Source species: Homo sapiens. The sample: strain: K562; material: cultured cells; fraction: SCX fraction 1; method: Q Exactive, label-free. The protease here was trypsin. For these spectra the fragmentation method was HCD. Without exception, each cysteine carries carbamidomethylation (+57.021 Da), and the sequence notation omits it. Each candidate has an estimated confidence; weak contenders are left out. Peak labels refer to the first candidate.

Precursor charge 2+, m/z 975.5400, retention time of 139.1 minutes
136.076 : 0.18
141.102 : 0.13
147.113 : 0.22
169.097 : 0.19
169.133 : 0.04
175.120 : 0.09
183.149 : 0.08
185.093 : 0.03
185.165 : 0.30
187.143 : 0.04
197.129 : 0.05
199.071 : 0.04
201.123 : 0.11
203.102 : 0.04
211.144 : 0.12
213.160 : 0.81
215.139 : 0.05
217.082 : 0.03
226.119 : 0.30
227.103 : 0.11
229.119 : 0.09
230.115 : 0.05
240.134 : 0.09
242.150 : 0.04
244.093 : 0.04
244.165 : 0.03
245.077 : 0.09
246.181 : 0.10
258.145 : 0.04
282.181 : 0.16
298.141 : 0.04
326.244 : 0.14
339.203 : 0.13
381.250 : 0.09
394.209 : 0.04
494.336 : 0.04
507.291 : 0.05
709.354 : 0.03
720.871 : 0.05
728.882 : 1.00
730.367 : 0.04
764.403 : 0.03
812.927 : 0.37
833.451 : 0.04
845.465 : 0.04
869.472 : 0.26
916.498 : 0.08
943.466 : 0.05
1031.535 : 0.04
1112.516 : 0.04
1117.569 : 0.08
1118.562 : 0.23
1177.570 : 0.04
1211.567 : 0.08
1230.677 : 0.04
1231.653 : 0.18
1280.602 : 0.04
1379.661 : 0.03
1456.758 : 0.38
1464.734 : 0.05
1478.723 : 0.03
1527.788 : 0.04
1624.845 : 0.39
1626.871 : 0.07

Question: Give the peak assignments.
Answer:
  147.113 y1+
  246.181 y2+
  845.465 y7+
  916.498 y8+
  1031.535 y9+
  1118.562 y10+
  1231.653 y11+
  1456.758 y13+
  728.882 y13++
  1527.788 y14+
  764.403 y14++
  1624.845 y15+
  812.927 y15++
  869.472 y16++
  213.160 b2+
  326.244 b3+
  494.336 b5+
  185.165 a2+
  141.102 int PA-CO
  169.097 int PA
  183.149 int LP-CO
  201.123 int IS
  211.144 int LP
  226.119 int PQ
  229.119 int EV
  242.150 int QI
  282.181 int LPA
  339.203 int PQI
  381.250 int VLPA
  394.209 int PAPQ
  507.291 int PAPQI

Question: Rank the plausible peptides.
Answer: LVLPAPQISDAELQ[+0.9840]EVVK (0.99)

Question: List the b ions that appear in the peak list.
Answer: b2, b3 and b5.

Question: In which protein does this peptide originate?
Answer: Cell division cycle 5-like protein (CDC5L, Q99459), residues 295 to 312.

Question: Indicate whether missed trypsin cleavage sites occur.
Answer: None present.

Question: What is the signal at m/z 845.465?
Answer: The signal at m/z 845.465 is annotated y7+: the last 7 residues (ELQEVVK), charge 1+.